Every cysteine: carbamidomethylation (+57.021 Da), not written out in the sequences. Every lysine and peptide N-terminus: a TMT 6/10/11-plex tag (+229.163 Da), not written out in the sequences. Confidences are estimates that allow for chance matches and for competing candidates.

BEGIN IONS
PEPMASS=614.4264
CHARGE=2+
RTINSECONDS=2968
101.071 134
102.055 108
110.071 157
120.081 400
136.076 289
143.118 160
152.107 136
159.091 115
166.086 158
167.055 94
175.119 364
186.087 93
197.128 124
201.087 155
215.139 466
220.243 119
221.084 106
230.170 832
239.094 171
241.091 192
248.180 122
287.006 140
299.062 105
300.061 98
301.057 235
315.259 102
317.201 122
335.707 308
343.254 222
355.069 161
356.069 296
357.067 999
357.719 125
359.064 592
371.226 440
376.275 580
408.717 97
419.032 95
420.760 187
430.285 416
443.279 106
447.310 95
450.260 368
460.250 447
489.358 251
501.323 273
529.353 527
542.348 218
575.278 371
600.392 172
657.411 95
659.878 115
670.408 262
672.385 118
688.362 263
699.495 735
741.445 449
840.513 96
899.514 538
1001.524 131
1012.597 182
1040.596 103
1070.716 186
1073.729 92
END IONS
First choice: SLVPLLK (good, 95%)
Explained intensity: 22%
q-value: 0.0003
Source protein: Adenylosuccinate lyase (DQK91_02565, A0A6P1ZM09)
Position in protein: 81-87
Organism: Oceanidesulfovibrio marinus
Neutral mass: 1226.838 Da
Peptide ends: one end was not made by the enzyme
Order not fixed by the main ion series: P4-L5
Fragment assignments:
m/z 230.17: cleaved tag
m/z 317.20: b1
m/z 376.28: y1
m/z 430.29: b2
m/z 489.36: y2
m/z 529.35: b3
m/z 699.50: y4

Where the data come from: The sample originates from Oceanidesulfovibrio marinus. Sample details: run type: fraction series; strain: CS1; material: cells. Enzymatic digestion was performed using trypsin. Recorded with HCD fragmentation (instrument: Q Exactive Plus).